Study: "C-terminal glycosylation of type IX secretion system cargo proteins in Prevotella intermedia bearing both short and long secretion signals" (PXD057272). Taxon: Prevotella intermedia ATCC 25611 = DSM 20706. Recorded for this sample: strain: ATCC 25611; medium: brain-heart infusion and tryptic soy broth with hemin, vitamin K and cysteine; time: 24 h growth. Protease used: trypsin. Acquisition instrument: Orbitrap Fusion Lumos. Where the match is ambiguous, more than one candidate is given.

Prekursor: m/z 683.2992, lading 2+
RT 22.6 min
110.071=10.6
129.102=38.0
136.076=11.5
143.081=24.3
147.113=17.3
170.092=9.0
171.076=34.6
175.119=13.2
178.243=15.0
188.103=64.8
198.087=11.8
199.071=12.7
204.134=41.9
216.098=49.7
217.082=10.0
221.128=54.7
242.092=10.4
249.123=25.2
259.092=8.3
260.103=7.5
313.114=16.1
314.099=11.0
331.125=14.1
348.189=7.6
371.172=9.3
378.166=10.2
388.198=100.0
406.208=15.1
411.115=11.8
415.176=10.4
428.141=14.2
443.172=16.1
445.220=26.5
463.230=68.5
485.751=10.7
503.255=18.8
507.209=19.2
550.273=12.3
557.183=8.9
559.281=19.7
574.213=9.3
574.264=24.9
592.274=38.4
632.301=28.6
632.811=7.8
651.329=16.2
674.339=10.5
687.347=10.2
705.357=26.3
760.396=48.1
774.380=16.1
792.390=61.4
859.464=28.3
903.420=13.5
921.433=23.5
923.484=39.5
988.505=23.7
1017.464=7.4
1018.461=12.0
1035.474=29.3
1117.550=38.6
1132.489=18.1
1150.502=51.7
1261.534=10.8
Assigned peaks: 147.113: y1+ +K, 204.134: y2+ +G, 406.208: y3+ +W(ox), 463.230: y4+ +G, 592.274: y5+ +E, 705.357: y6+ +L, 792.390: y7+ +S, 921.433: y8+ +E, 1035.474: y9+ +N, 1150.502: y10+ +D, 216.098: b2+ +NT, 331.125: b3+ +D, 574.213: b5+ +NE, 129.102: y1-H2O+, 388.198: y3-H2O+, 445.220: y4-H2O+, 574.264: y5-H2O+, 687.347: y6-H2O+, 774.380: y7-H2O+, 903.420: y8-H2O+, 1017.464: y9-H2O+, 1132.489: y10-H2O+, 198.087: b2-H2O+, 199.071: b2-NH3+, 313.114: b3-H2O+, 314.099: b3-NH3+, 428.141: b4-NH3+, 557.183: b5-NH3+, 188.103: a2+, 217.082: int TD, 260.103: int GW(ox)
Peptide candidates:
#1 NTDNESLEGW(ox)GK	90%
PTMs: oxidation on W10; Precursor error: -0.4 ppm; Matched intensity: 58%; Bond coverage: 10 of 11; Observed mass: 1364.584 Da